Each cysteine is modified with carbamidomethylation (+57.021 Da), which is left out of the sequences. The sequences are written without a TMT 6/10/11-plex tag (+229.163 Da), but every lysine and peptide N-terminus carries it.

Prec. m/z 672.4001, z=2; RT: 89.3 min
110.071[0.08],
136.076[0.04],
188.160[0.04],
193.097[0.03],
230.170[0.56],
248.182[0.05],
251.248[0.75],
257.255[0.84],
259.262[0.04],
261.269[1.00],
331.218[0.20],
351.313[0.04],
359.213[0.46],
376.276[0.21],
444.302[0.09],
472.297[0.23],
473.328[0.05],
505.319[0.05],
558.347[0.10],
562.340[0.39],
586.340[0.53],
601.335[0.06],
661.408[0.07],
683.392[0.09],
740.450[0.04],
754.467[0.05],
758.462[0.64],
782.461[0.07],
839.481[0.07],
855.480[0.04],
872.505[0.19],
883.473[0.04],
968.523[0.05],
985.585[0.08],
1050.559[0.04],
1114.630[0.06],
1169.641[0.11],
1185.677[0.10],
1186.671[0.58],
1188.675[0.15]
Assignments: 376.276 y1 +K, 505.319 y2 +E, 562.340 y3 +G, 661.408 y4 +V, 758.462 y5 +P, 872.505 y6 +N, 985.585 y7 +L, 359.213 b1 +E, 472.297 b2 +L, 586.340 b3 +N, 683.392 b4 +P, 782.461 b5 +V, 839.481 b6 +G, 968.523 b7 +E, 740.450 y5-H2O, 855.480 y6-NH3, 331.218 a1, 444.302 a2, 558.347 a3, 754.467 a5, 230.170 tag ion
Peptide: ELNPVGEK
Match probability: 99%
Modifications: only the fixed ones
Chemical formula: C54[13C]8H104N12[15N]2O18
Mass error: -0.4 ppm
Bonds covered: 7 of 7
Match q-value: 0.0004
Source protein: Spectrin beta (MGAL_10B018928, A0A8B6F9T9)
Residues whose order the peaks leave open: none

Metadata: This one is from Mytilus galloprovincialis. Conditions of this sample: run type: fraction series; material: gills; mixed conditions: control, solvent control (acetone) and TDCPP 10 µg/L at 7 and 28 days; extract: high pH reversed-phase peptide fraction; fraction: fraction 3. Proteolysis: trypsin. The mass spectrometer was LTQ Orbitrap Elite.